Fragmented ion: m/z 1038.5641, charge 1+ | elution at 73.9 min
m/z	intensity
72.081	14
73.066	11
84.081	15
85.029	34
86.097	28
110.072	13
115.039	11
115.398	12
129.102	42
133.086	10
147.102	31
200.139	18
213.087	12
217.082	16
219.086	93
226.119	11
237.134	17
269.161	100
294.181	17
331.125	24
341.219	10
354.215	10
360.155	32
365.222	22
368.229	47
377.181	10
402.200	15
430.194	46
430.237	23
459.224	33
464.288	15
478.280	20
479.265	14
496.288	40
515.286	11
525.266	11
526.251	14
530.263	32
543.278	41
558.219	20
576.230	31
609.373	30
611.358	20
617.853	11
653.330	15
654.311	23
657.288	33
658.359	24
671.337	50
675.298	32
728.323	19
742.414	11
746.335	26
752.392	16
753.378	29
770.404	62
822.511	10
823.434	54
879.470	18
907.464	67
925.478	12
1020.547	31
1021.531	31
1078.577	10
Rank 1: SENVLQVHL - 90%
Mods: none
Precursor mass error: +6.0 ppm
Share of listed intensity explained: 52%
Protein's organism: Homo sapiens
Order not fixed by the main ion series: S1-E2
Annotated peaks:
72.081	14	immonium V
73.066	11	unassigned
84.081	15	unassigned
85.029	34	unassigned
86.097	28	immonium L/I
110.072	13	immonium H
115.039	11	unassigned
115.398	12	unassigned
129.102	42	unassigned
133.086	10	unassigned
147.102	31	unassigned
200.139	18	unassigned
213.087	12	unassigned
217.082	16	b2
219.086	93	unassigned
226.119	11	unassigned
237.134	17	VH internal
269.161	100	y2
294.181	17	unassigned
331.125	24	b3
341.219	10	VLQ internal
354.215	10	unassigned
360.155	32	unassigned
365.222	22	unassigned
368.229	47	y3
377.181	10	unassigned
402.200	15	a4
430.194	46	b4
430.237	23	unassigned
459.224	33	unassigned
464.288	15	unassigned
478.280	20	y4-H2O
479.265	14	y4-NH3
496.288	40	y4
515.286	11	a5
525.266	11	b5-H2O
526.251	14	b5-NH3
530.263	32	unassigned
543.278	41	b5
558.219	20	unassigned
576.230	31	unassigned
609.373	30	y5
611.358	20	unassigned
617.853	11	unassigned
653.330	15	b6-H2O
654.311	23	b6-NH3
657.288	33	unassigned
658.359	24	unassigned
671.337	50	b6
675.298	32	unassigned
728.323	19	unassigned
742.414	11	a7
746.335	26	unassigned
752.392	16	b7-H2O
753.378	29	b7-NH3
770.404	62	b7
822.511	10	unassigned
823.434	54	unassigned
879.470	18	a8
907.464	67	b8
925.478	12	unassigned
1020.547	31	p-H2O
1021.531	31	p-NH3
1078.577	10	unassigned
Another precursor seems to contribute: SEPDFVAKF/1 at m/z 1039.51, with y2 294.181, y4 464.288, b5 576.230, y5 611.358, b6 675.298, b7 746.335, y7 823.434

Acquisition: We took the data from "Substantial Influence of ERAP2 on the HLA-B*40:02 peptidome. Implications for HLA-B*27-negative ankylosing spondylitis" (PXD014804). Sample source (organism): Homo sapiens. Undigested sample; no protease applied. These are HCD spectra acquired on Q Exactive.